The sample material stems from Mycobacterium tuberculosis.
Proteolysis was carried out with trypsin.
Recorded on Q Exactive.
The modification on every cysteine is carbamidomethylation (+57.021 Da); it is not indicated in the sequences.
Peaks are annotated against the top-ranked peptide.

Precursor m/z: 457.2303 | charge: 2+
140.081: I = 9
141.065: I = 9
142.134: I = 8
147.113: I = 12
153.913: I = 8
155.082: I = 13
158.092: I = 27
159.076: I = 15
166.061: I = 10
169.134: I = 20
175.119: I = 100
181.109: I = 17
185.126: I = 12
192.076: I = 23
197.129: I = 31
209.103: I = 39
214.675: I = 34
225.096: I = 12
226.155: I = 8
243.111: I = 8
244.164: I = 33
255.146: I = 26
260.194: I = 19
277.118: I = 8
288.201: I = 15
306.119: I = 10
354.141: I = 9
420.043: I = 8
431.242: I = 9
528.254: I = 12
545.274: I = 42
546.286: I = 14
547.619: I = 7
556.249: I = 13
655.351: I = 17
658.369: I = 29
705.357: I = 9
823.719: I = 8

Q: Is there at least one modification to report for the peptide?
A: No reportable modification.

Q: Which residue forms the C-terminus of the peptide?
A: Lysine, i.e. K.

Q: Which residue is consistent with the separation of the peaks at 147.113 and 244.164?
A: Observed 97.051, residue mass 97.053, matched to proline (P).

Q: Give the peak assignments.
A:
  147.113 y(1)
  181.109 a(2)
  209.103 b(2)
  226.155 y(2)-18
  243.111 b(4)^2+
  244.164 y(2)
  528.254 a(5)
  556.249 b(5)
  705.357 y(6)

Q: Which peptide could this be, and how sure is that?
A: AHFEANPK
Estimated confidence: 0.99

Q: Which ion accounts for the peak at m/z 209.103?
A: The signal at m/z 209.103 is annotated b(2): the first 2 residues (AH), charge 1+.

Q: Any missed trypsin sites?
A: The peptide contains none.

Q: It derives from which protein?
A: Heme-binding protein Rv0203 (Rv0203, I6X8R5), residues 89 to 96.